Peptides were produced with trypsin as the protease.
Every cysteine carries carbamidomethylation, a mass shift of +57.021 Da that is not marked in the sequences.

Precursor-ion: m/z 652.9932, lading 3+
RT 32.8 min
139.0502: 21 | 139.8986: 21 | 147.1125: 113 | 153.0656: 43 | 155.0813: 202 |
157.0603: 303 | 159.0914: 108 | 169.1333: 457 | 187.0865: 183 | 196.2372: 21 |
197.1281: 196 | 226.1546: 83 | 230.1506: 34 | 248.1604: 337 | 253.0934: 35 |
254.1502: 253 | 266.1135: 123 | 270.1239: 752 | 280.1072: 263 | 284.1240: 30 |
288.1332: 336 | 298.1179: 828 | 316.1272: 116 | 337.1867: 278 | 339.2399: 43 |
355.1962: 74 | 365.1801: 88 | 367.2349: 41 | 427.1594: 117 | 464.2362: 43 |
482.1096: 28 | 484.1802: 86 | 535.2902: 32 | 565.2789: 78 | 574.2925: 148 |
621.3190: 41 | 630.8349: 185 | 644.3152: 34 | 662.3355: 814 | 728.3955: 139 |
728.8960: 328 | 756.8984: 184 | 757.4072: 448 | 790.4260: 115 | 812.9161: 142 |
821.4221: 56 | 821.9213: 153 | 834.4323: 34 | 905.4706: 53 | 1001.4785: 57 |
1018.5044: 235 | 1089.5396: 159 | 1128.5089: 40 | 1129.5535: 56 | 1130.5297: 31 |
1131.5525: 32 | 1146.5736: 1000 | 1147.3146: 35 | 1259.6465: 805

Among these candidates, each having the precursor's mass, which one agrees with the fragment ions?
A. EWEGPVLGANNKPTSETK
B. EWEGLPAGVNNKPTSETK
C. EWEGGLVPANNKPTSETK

A fits best. Match counts for b and y ions: 14 for A, 11 for B and 12 for C.

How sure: very high
What each peak is: [(1146.5736, "y11"), (298.1179, "b2-H2O"), (662.3355, "y6"), (1259.6465, "y12"), (169.1333, "internal PV-CO"), (248.1604, "y2"), (288.1332, "a2"), (254.1502, "internal GPV"), (1018.5044, "y9"), (155.0813, "internal GP"), (197.1281, "internal PV"), (756.8984, "y15++"), (1089.5396, "y10"), (812.9161, "y16-NH3++"), (728.3955, "y14++"), (266.1135, "internal EGP-H2O"), (427.1594, "b3-H2O"), (316.1272, "b2"), (790.4260, "y7"), (147.1125, "y1"), (159.0914, "imm W"), (484.1802, "b4-H2O"), (226.1546, "internal KP"), (565.2789, "y5"), (1001.4785, "y9-NH3"), (821.4221, "y16++"), (1129.5535, "y11-NH3"), (905.4706, "y17-H2O++"), (464.2362, "y4"), (367.2349, "internal GPVL"), (621.3190, "y12-H2O++"), (644.3152, "y6-H2O"), (230.1506, "y2-H2O"), (284.1240, "internal EGP")]